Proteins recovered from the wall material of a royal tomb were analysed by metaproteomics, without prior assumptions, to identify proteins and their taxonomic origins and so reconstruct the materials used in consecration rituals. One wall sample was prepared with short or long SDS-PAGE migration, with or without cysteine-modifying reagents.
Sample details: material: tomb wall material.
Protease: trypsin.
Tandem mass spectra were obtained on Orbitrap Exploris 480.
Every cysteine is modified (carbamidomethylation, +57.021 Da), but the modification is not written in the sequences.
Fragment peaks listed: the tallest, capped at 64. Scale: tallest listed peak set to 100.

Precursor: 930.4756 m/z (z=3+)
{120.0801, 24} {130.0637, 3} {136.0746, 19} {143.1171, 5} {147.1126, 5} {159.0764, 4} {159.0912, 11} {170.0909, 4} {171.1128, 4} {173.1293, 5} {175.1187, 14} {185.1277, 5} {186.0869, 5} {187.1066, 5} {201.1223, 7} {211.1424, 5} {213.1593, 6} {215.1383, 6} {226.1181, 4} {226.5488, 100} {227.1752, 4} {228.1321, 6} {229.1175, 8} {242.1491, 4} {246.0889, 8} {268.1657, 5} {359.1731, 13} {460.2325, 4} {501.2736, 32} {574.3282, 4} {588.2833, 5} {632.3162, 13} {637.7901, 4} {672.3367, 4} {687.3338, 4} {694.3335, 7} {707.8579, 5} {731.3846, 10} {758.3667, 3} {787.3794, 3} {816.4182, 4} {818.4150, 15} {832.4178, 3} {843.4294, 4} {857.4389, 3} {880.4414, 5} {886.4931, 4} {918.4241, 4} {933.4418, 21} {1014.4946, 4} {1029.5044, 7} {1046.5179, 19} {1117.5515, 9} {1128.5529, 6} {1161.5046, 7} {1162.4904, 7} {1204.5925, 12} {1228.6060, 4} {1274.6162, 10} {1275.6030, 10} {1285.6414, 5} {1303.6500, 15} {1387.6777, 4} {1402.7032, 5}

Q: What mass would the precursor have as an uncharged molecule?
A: First m/z − 1.00728, then × 3: 2788.405 Da.

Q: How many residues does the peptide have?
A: 27 residues.

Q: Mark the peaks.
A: y1 (175.1187) | y4 (501.2736) | y5 (632.3162) | y6 (731.3846) | y7 (818.4150) | y8 (933.4418) | y9 (1046.5179) | y10 (1117.5515) | y11 (1204.5925) | y12 (1303.6500) | b2 (246.0889) | b3 (359.1731) | b6 (588.2833) | b8 (787.3794) | b9 (918.4241) | b12 (1161.5046) | b14 (1387.6777) | y9-NH3 (1029.5044) | y12-H2O (1285.6414) | y22-NH3²⁺ (1128.5529) | int GAI (242.1491)

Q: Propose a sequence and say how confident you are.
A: NMITGAAQMDGAILVVSALDSVMPQTR (prob. 99%)

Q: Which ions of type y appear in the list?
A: y1, y4, y5, y6, y7, y8, y9, y10, y11 and y12.

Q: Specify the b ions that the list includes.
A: b2, b3, b6, b8, b9, b12 and b14.

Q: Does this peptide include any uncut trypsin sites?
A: Count: 0.

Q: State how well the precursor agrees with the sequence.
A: Using the theoretical m/z of 930.4713, one obtains an error of +4.6 ppm.